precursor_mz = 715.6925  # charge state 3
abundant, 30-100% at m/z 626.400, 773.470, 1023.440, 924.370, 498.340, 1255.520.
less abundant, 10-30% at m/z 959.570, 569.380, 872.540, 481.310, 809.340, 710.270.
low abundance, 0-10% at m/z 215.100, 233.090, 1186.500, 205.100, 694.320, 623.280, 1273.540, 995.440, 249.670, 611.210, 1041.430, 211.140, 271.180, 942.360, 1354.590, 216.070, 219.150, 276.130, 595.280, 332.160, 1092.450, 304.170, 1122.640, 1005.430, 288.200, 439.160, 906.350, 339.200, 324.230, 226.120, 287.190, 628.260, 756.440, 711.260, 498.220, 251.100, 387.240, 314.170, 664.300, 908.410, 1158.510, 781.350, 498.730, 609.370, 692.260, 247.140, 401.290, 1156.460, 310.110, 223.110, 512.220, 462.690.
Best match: DVVGDHADDVYSVFGAPILR - 99%
Calculated monoisotopic mass: 2144.0538 Da; Precursor error: +0.9 ppm; Explained intensity: 84%; Backbone bonds with an ion: 15 of 19; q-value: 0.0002; Precursor neutral mass: 2144.056 Da; Order not fixed by the main ion series: D1-V2, G4-H6, L19-R20
Peak labels: 288.200: y2 | 401.290: y3 | 498.340: y4 | 249.670: y4++ | 569.380: y5 | 626.400: y6 | 773.470: y7 | 387.240: y7++ | 872.540: y8 | 959.570: y9 | 1122.640: y10 | 215.100: b2 | 314.170: b3 | 623.280: b6 | 694.320: b7 | 809.340: b8 | 924.370: b9 | 462.690: b9++ | 1023.440: b10 | 512.220: b10++ | 1186.500: b11 | 1273.540: b12 | 271.180: y2-NH3 | 481.310: y4-NH3 | 609.370: y6-NH3 | 756.440: y7-NH3 | 906.350: b9-H2O | 1005.430: b10-H2O | 1255.520: b12-H2O | 628.260: b12-H2O++ | 1354.590: b13-H2O | 781.350: a8 | 995.440: a10 | 1158.510: a11 | 226.120: internal GAP | 324.230: internal PIL | 439.160: internal DHAD

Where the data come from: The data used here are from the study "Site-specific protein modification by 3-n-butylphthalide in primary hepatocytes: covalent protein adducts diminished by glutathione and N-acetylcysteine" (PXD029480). The origin of the sample is Rattus norvegicus. The proteins had been digested by trypsin. For these measurements the instrument was Q Exactive HF-X.